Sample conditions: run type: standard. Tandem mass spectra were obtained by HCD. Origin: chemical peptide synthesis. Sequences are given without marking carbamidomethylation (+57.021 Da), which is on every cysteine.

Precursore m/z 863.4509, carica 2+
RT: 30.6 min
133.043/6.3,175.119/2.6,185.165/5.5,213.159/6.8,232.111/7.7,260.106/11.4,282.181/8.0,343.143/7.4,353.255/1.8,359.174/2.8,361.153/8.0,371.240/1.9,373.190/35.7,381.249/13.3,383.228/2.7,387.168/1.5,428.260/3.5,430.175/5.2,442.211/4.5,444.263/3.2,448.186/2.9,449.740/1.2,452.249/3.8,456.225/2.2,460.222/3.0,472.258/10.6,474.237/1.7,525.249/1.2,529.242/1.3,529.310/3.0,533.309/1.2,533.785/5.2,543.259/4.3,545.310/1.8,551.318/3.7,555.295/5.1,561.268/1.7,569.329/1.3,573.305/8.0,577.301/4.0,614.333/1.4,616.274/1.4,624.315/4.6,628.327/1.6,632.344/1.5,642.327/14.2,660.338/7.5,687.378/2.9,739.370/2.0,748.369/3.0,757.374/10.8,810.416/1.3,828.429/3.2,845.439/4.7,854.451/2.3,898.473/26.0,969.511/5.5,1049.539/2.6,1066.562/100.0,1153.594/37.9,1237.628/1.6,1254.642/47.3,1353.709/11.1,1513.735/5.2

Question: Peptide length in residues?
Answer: Length: 17 residues.

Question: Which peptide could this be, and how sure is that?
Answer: {"IVCVTSPAPNGTTGPVR": "secure"}

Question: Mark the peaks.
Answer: 175.12: y1+; 371.24: y3+; 428.26: y4+; 529.31: y5+; 687.38: y7+; 898.47: y9+; 449.74: y9++; 969.51: y10+; 1066.56: y11+; 533.79: y11++; 1153.59: y12+; 577.30: y12++; 1254.64: y13+; 1353.71: y14+; 1513.74: y15+; 757.37: y15++; 213.16: b2+; 373.19: b3+; 472.26: b4+; 573.31: b5+; 660.34: b6+; 828.43: b8+; 1049.54: y11-NH3+; 748.37: y15-H2O++; 555.30: b5-H2O+; 642.33: b6-H2O+; 810.42: b8-H2O+; 185.17: a2+; 444.26: a4+; 545.31: a5+; 632.34: a6+; 854.45: parent-H2O++; 232.11: internal VC-CO; 260.11: internal VC; 343.14: internal CVT-H2O; 359.17: internal VCV; 361.15: internal CVT; 448.19: internal CVTS; 460.22: internal VCVT; 133.04: imm C(cam)

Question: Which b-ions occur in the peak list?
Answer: b2, b3, b4, b5, b6 and b8.